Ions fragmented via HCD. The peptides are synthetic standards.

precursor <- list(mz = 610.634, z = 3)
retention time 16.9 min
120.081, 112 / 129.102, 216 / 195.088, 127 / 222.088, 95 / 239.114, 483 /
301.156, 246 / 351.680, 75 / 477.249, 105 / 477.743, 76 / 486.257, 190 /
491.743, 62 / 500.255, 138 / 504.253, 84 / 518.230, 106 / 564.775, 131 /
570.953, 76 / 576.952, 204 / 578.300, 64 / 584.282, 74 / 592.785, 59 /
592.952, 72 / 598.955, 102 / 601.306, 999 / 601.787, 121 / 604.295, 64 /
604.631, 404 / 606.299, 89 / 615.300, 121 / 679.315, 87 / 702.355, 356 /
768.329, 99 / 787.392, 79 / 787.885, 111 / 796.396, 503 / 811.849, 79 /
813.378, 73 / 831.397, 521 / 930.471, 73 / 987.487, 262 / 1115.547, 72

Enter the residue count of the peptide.
It has 16 residues.

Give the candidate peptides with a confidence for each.
  THSNKFQGVETPSQNR, 0.99

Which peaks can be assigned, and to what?
120.081 -> Imm-F, 239.114 -> b2, 301.156 -> y5^2, 351.680 -> y6^2, 477.249 -> int SNKF, 491.743 -> b9-17^2, 500.255 -> b9^2, 504.253 -> y4, 564.775 -> b10^2, 576.952 -> y15^3, 584.282 -> y5-17, 601.306 -> y5, 604.631 -> precursor-18^3, 606.299 -> b11-18^2, 615.300 -> b11^2, 702.355 -> y6, 787.392 -> y14-18^2, 787.885 -> y14-17^2, 796.396 -> y14^2, 813.378 -> y7-18, 831.397 -> y7, 930.471 -> y8, 987.487 -> y9, 1115.547 -> y10